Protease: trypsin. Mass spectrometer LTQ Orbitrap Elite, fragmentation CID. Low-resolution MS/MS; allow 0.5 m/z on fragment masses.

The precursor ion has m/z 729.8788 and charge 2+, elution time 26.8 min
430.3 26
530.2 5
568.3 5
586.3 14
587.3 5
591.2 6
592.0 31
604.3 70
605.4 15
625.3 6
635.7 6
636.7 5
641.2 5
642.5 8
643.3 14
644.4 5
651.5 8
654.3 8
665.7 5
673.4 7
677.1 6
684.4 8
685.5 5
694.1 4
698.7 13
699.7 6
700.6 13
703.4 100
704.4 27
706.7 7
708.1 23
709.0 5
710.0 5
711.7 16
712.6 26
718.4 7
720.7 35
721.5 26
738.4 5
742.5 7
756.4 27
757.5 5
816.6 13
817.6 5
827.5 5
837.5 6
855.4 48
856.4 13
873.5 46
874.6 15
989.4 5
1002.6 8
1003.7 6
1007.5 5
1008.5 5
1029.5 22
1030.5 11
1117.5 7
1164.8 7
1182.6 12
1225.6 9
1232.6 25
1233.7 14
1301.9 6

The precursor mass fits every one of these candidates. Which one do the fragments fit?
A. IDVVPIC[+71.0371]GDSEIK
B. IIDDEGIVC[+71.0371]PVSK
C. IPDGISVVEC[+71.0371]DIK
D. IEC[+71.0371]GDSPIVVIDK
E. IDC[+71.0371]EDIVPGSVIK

B - IIDDEGIVC[+71.0371]PVSK.

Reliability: probable
Fragment ions:
y4: 430.3
b5-H2O: 568.3
b5: 586.3
y5: 604.3
y5 isotope: 605.4
b6-H2O: 625.3
b6: 643.3
b6 isotope: 644.4
y12++: 673.4
y6: 703.4
y6 isotope: 704.4
prec-H2O++: 720.7
b7-H2O: 738.4
b7: 756.4
b7 isotope: 757.5
y7: 816.6
y7 isotope: 817.6
a8: 827.5
b8-H2O: 837.5
b8: 855.4
y8: 873.5
y8 isotope: 874.6
y9: 1002.6
y9 isotope: 1003.7
b9: 1029.5
b9 isotope: 1030.5
y10: 1117.5
b11: 1225.6
y11: 1232.6
y11 isotope: 1233.7